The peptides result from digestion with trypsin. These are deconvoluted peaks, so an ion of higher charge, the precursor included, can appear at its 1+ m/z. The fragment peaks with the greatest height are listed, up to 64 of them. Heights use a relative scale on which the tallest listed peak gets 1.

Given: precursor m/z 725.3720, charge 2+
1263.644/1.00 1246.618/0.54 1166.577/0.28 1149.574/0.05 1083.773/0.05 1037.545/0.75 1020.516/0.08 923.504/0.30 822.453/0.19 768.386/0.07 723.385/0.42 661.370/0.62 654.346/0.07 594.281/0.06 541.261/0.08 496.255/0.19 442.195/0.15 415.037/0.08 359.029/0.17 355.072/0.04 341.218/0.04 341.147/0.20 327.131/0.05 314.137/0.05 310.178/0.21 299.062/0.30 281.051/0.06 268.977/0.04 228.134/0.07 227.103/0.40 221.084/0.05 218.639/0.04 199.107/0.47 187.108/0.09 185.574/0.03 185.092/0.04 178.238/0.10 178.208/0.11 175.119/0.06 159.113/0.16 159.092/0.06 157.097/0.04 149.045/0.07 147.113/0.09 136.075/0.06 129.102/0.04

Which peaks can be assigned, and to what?
147.113 -> y(1); 310.178 -> y(2); 496.255 -> y(3); 723.385 -> y(5); 822.453 -> y(6); 923.504 -> y(7); 1037.545 -> y(8); 1263.644 -> y(10); 187.108 -> b(2); 129.102 -> y(1)-H2O; 1020.516 -> y(8)-NH3; 1246.618 -> y(10)-NH3; 159.113 -> a(2); 157.097 -> int. SP-CO; 185.092 -> int. SP; 199.107 -> int. PE-CO; 227.103 -> int. PE; 228.134 -> int. VQ; 314.137 -> int. SPE; 341.147 -> int. PEN; 442.195 -> int. PENT; 541.261 -> int. PENTV; 136.075 -> Y immonium; 159.092 -> W immonium

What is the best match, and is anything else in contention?
VSPENTVVQWYK
Assignment confidence: 99%

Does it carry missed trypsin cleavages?
The peptide contains none.